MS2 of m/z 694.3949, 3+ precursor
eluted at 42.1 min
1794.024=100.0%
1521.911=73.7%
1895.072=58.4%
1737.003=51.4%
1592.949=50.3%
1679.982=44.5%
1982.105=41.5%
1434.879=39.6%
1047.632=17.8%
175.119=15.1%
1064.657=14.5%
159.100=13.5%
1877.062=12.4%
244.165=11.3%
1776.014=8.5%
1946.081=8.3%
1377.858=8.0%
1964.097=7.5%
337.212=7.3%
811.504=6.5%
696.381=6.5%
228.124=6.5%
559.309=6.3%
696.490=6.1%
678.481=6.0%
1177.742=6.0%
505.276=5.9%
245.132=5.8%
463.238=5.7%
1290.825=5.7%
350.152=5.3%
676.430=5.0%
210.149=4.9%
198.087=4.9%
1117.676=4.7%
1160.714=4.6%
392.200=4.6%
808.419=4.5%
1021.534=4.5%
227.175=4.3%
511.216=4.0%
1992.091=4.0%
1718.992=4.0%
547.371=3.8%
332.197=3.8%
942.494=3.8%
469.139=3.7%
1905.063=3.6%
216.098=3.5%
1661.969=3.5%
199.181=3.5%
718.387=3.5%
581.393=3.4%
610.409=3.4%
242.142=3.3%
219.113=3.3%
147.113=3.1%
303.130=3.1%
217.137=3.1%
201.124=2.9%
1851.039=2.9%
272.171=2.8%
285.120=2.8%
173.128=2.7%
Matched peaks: int SI-CO (173.13), y1 (175.12), int TGG-H2O (198.09), int II-CO (199.18), int SI (201.12), int TGG (216.10), int II (227.18), int STGG (303.13), y7 (811.50), y9-NH3 (1047.63), y9 (1064.66), y10-NH3 (1160.71), y10 (1177.74), y11 (1290.83), y12 (1377.86), y13 (1434.88), y14 (1521.91), y15 (1592.95), y16-H2O (1661.97), y16 (1679.98), y17-H2O (1718.99), y17 (1737.00), y18-H2O (1776.01), y18 (1794.02), y19-H2O (1877.06), y19 (1895.07), y20-H2O (1964.10), y20 (1982.11)
Possible peptides:
- VSTGGSASGSIIPRPAILLER (prob. 0.99)
PTMs: none | Formula: C90H157N27O29 | Calculated mass: 2080.1641 Da | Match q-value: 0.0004 | Protein: KOW domain-containing protein (LOC112275999, A9T8H7)

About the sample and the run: The study examines the role of acylamino acid-releasing enzymes (AARE), proteases acting on oxidized proteins, in plant ageing in the moss Physcomitrella and in Arabidopsis. Proteomics here covers immunoprecipitations of Citrine-tagged PpAARE isoforms from Physcomitrella protonema to identify the tagged protein and its interaction partners, including other AARE isoforms. Protonema extracts; anti-GFP (GFP-Trap) immunoprecipitation of Citrine-tagged AARE; SDS-PAGE band excision or on-bead trypsin digestion, C18 StageTips; nanoLC-MS/MS on Orbitrap Q Exactive Plus; Mascot and MaxQuant label-free quantification. Sample conditions: organism: Physcomitrella patens. Protein digestion was performed with trypsin.